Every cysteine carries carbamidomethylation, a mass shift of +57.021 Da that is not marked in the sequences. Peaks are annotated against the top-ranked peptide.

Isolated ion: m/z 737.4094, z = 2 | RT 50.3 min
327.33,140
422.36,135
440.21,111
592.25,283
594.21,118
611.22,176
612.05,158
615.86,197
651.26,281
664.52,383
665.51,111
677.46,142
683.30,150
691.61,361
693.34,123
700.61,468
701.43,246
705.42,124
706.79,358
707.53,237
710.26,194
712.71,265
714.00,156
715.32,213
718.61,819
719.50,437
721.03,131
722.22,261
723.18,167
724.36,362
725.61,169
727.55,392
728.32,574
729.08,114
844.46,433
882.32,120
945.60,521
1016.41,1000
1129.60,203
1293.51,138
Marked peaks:
  592.25 y5
  707.53 y6 +D
  844.46 y7 +H
  945.60 y8 +T
  1016.41 y9 +A
  1129.60 y10 +I
  615.86 y11 2+ +T
  651.26 y12 2+ +A
  882.32 b9
  1293.51 b13
  327.33 b4-H2O
  440.21 b5-H2O
  728.32 parent-H2O 2+
Best match: TAATIATHDLQAVR[Label:13C(6)] (0.99)
Mods: a heavy SILAC label on R14; Formula: C56[13C]6H106N20O21; Mass error: -0.0 ppm; Bond coverage: 9 of 13; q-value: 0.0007; Organism: Mus musculus; Neutral mass: 1472.804 Da

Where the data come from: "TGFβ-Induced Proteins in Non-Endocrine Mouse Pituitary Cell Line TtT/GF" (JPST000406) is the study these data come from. Species sampled: Mus musculus. Sample details: strain: TtT/GF; material: cultured cells; silac mix: vehicle (light) and SB431542 TGFβ receptor I inhibitor (heavy); fraction: fraction 14. Protein digestion was performed with trypsin. Instrument of acquisition: LTQ Orbitrap. Low-resolution MS/MS; allow 0.5 m/z on fragment masses.